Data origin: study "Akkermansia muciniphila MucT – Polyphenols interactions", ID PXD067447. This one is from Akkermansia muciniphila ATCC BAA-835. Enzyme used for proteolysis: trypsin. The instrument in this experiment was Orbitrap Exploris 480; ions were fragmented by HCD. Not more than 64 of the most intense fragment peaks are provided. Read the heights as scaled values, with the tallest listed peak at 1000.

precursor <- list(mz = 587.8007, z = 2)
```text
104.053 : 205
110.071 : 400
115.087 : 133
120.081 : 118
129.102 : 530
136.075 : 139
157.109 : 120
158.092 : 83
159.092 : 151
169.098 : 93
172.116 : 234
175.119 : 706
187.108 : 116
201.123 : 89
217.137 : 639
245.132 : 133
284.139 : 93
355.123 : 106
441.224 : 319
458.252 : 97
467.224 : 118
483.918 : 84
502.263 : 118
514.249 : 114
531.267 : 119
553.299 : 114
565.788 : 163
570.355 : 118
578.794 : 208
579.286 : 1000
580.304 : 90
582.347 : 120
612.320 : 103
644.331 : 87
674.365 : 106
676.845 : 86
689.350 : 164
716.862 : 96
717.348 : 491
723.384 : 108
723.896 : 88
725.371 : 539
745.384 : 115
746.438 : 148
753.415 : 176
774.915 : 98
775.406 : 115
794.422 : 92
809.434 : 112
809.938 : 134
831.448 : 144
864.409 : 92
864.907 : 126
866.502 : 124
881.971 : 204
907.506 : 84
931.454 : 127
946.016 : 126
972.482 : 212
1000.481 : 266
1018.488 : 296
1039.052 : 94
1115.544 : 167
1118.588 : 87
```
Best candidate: RSWTWPWR (secure, 99%)
Mods: none
Calculated mass: 1173.5832 Da
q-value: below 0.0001
Precursor neutral mass: 1173.587 Da
Stretches of unproven order: P6-W7
Ion assignments: 157.109 = y1-H2O, 158.092 = y1-NH3, 159.092 = imm(W), 175.119 = y1, 441.224 = y3-NH3, 458.252 = y3, 531.267 = b4, 578.794 = precursor-H2O(2+), 579.286 = precursor-NH3(2+), 644.331 = y4, 689.350 = a5, 717.348 = b5, 745.384 = y5, 931.454 = y6, 972.482 = a7, 1000.481 = b7, 1018.488 = y7